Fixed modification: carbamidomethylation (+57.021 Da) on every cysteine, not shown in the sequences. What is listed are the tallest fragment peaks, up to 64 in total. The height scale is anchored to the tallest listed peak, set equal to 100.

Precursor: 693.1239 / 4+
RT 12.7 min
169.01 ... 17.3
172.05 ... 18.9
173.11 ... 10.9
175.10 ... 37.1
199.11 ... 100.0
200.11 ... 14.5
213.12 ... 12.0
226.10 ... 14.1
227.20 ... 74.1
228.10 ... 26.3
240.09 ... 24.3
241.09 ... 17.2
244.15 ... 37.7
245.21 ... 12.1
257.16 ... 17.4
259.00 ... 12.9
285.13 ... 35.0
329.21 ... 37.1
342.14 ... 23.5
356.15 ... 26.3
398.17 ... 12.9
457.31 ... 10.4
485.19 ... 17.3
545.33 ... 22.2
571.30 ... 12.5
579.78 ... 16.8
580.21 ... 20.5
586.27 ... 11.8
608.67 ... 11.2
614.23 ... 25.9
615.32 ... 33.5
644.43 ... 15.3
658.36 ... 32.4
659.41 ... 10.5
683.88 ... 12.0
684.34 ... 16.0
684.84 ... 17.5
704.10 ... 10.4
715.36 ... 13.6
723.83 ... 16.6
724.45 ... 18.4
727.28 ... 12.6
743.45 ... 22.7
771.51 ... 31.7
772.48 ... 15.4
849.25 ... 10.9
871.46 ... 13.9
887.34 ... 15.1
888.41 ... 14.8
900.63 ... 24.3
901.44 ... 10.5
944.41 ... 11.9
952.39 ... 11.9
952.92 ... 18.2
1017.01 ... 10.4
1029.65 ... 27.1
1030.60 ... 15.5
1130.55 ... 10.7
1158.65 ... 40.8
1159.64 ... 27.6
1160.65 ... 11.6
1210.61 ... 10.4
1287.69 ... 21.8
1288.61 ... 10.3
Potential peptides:
1) IINGIVQKQDTITEESEKQGTKPGR (prob. 99%)
PTMs: none; Theoretical neutral mass: 2768.4668 Da; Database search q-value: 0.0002; Protein's organism: Homo sapiens
Ions assigned: 175.10 is y1, 329.21 is y3, 457.31 is y4, 615.32 is y6, 743.45 is y7, 871.46 is y8, 723.83 is y13++, 952.39 is y17++, 1017.01 is y18++, 227.20 is b2, 398.17 is b4, 1210.61 is b11, 704.10 is b13-H2O++, 199.11 is a2

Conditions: In terms of species, the sample is from Homo sapiens. Sample conditions: strain: U2OS; material: cell lysate immunoprecipitate; treatment: neocarzinostatin; time: 2 h; antibody: S2P-RNAPII; extract: immunoprecipitation, on-bead digestion. Protease for the digest: trypsin. MS/MS on Orbitrap Fusion Lumos, fragmentation by HCD. Fragments were measured at unit resolution, so match them within 0.5 m/z.